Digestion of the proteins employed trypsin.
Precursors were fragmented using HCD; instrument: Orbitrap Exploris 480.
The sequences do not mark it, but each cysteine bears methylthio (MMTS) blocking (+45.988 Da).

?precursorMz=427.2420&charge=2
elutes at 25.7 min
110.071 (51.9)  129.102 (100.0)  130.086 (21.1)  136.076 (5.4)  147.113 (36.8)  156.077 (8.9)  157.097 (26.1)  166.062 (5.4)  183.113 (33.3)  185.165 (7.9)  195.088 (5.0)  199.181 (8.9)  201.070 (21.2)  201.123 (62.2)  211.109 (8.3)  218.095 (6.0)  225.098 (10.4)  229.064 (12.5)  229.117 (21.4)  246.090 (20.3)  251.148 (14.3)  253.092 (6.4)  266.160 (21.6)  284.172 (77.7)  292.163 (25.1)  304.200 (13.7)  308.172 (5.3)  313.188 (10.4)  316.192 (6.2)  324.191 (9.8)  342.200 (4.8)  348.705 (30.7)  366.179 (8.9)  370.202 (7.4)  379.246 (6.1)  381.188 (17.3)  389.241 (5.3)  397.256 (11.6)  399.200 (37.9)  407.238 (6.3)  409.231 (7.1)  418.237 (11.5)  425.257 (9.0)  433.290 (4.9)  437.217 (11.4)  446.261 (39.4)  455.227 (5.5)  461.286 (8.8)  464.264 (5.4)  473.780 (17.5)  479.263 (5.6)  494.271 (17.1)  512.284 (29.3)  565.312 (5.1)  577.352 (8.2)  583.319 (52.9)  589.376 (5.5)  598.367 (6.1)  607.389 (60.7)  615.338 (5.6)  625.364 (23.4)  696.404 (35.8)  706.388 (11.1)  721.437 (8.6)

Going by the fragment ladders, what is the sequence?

The neutral mass is 852.469 Da for the 2+ precursor at m/z 427.2420.

The y ladder begins at 19.018 (water plus a proton) and is read from the C-terminus:
y1 147.113: +128.095 = K
y2 284.172: +137.059 = H
y3 397.256: +113.084 = L/I
y4 512.284: +115.028 = D
y5 625.364: +113.080 = L/I
Mass difference, last y ion to MH+: 228.11 = possibly D + L/I, or E + V, or M + P (order not shown)

In the b series, reading runs from the N-terminus and begins at a proton (1.007):
b2 229.117: +228.110 = possibly D + L/I, or E + V, or M + P (order not shown)
b3 342.200: +113.083 = L/I

Putting the steps together: [gap 228.110]LDLHK. This is not a full sequence. Mass does not tell L from I, so L stands for either.

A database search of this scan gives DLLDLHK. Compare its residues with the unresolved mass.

Gap 228.110 -> DL (228.111)
Peptide mass: 852.471 Da (calculated).

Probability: 0.90
Peak identities: {"129.102": "y1-H2O", "284.172": "y2", "201.123": "a2", "110.071": "imm. H", "147.113": "y1", "512.284": "y4", "625.364": "y5", "266.160": "y2-H2O", "229.117": "b2", "130.086": "y1-NH3", "494.271": "y4-H2O", "397.256": "y3", "418.237": "parent-H2O 2+", "313.188": "y5 2+", "324.191": "b3-H2O", "366.179": "int(DLH)", "721.437": "y6-NH3", "211.109": "b2-H2O", "379.246": "y3-H2O", "479.263": "int(LDLH)", "342.200": "b3"}